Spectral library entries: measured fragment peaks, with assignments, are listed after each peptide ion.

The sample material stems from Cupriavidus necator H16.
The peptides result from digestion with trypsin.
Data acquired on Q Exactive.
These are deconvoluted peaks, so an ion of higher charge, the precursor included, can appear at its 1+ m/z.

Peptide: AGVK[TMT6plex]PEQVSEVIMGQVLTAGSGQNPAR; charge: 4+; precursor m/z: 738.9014
101.072   20 a2
102.056   9 imm E
104.054   27 imm M
110.072   11
120.082   19
136.077   16
141.103   7 internal PA-28
158.093   7 y1-17
159.093   7
169.098   11 internal PA
169.135   13
173.151   7
175.120   29 y1
183.114   7
186.089   17 internal GQ
197.130   17 internal LT-18
206.097   8
215.141   7 internal LT
227.104   9 internal PE
228.136   7 b3
230.172   53 intact tag
268.167   8
301.209   8
317.130   13 internal MGQ
326.185   12 y3-17
343.212   15 y3
355.163   13 internal PEQ
376.278   34
377.241   7
430.288   7
457.254   7 y4
457.300   24
540.338   10
585.395   13 b4
642.334   18 y6
708.428   18
729.366   15 y7
786.388   70 y8
857.425   40 y9
876.523   10
958.473   55 y10
974.573   9
1010.625   10 a8
1038.620   14 b8
1046.627   7
1051.525   10
1071.545   14
1071.631   18
1226.700   7 a10
1236.681   14 b10-18
1254.694   52 b10
1321.786   8
1325.767   19 a11
1335.749   22 b11-18
1353.763   100 b11
1367.775   8
1413.831   17
1438.855   8 a12
1448.829   14 b12-18
1466.849   72 b12
1597.892   11 b13
1671.932   11
1782.964   17 b15
2953.789   38
Match confidence: 99%

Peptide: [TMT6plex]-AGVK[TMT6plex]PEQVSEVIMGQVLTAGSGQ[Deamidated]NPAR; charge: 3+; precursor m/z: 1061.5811
101.072   3 imm Q
136.077   3
167.094   8
173.151   5
175.120   10 y1
186.089   3 internal GQ
217.136   3
230.172   27 intact tag
273.215   3 a1
301.209   4 b1
315.262   3
317.130   2 internal MGQ
326.185   5 y3-17
343.211   5 y3
343.256   8
358.231   2 b2
376.278   11
440.228   2 y4-17
456.341   3
457.253   6 y4
457.301   4 b3
473.330   2
647.430   4
660.439   3
699.426   4
775.485   3
787.372   11 y8
814.559   17 b4
834.509   2
858.410   12 y9
959.459   20 y10
1040.656   15 b6
1055.909   3 precursor-17^3
1072.543   25 y11
1140.720   7 a7
1168.706   2 b7
1168.714   25
1171.606   12 y12
1239.791   10 a8
1267.784   21 b8
1299.663   5 y13
1328.727   4
1336.802   4 b9-18
1354.817   17 b9
1356.692   25 y14
1437.852   3
1455.863   23 a10
1465.850   13 b10-18
1483.859   100 b10
1487.730   17 y15
1488.952   3
1554.933   12 a11
1582.927   91 b11
1600.811   7 y16
1696.013   55 b12
1699.866   3
1827.057   13 b13
1877.094   5
1884.072   10 b14
1901.102   8
2012.139   16 b15
2111.201   8 b16
2121.192   10
3027.601   8
Match confidence: 95%